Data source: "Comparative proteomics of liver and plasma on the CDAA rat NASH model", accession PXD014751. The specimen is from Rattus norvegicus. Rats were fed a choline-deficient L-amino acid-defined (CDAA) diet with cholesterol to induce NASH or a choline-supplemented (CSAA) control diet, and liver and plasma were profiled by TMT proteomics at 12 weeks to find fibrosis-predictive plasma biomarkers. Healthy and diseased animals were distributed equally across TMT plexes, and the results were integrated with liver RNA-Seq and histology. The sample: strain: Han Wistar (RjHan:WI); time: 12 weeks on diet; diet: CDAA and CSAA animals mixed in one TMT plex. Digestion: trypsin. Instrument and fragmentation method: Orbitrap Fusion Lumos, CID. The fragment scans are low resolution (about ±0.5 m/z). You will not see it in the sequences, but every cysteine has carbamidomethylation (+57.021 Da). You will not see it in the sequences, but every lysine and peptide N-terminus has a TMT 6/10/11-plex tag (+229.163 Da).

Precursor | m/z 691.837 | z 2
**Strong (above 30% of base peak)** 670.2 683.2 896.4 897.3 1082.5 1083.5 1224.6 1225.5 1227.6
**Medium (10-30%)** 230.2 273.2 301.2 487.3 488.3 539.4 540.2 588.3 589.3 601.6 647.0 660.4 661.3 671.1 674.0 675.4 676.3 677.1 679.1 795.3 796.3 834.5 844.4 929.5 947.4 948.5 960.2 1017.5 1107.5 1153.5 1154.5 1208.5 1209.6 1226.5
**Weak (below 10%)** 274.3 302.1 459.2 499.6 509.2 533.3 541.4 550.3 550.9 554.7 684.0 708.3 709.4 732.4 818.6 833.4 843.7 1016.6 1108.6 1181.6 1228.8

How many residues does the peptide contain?
Peptide length = 10 residues.

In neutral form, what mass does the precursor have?
First m/z − 1.00728, then × 2: 1381.659 Da.

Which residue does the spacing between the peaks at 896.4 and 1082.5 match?
The gap comes to 186.1. The residue that fits is tryptophan (W), residue mass 186.1.

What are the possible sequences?
AWTSGTNCTR
Assignment confidence: confident, 99%
Alternatives: none

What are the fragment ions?
- 550.3: y4
- 708.3: y6
- 795.3: y7
- 896.4: y8
- 1082.5: y9
- 301.2: b1
- 487.3: b2
- 588.3: b3
- 675.4: b4
- 732.4: b5
- 833.4: b6
- 947.4: b7
- 1107.5: b8
- 1208.5: b9
- 929.5: b7-H2O
- 273.2: a1
- 459.2: a2
- 683.2: precursor-H2O^2
- 1108.6: b8 M+1

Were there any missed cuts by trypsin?
No missed sites.

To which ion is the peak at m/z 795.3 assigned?
m/z 795.3 is due to y7, that is, the last 7 residues (SGTNCTR), charge 1+.